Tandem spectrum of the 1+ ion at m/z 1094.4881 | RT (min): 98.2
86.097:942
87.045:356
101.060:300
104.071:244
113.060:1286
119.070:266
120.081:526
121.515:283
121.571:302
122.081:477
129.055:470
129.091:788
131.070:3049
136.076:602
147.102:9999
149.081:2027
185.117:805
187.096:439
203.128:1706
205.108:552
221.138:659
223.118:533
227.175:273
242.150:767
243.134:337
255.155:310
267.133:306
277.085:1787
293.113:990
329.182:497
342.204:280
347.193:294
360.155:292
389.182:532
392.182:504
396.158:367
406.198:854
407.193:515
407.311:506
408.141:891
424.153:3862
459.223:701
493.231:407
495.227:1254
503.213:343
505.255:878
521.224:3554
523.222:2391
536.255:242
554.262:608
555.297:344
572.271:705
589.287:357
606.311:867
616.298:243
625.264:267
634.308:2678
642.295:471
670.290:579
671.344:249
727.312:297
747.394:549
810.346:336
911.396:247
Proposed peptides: {"M[Oxidation]EFVFGTTF": "99%"}
Calculated monoisotopic mass: 1093.4790 Da
Bonds covered: 6 of 8
Source protein: Structural maintenance of chromosomes protein 2 (SMC2, O95347)
Location: 620-628
Species: Homo sapiens
Residues the ladder does not order: M1-E2, T8-F9
Peak labels:
- 267.133: y2
- 572.271: y5
- 671.344: y6
- 277.085: b2
- 424.153: b3
- 523.222: b4
- 670.290: b5
- 727.312: b6
- 407.193: y4-H2O
- 554.262: y5-H2O
- 360.155: b3-CH4SO
- 459.223: b4-CH4SO
- 810.346: b7-H2O
- 911.396: b8-H2O
- 396.158: a3
- 495.227: a4
- 642.295: a5
- 120.081: Imm-F

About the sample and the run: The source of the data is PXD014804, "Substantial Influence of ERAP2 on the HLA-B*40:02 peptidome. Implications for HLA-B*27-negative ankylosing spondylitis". The biological material was derived from Homo sapiens. Conditions of this sample: strain: HMy2.C1R transfected with HLA-B*40:02; material: B lymphoblastoid cells; extract: HLA class I-bound peptides (W6/32 immunoaffinity, acid elution). The peptides went into the measurement without being digested by a protease. Fragmentation was carried out by HCD, with Q Exactive as the instrument.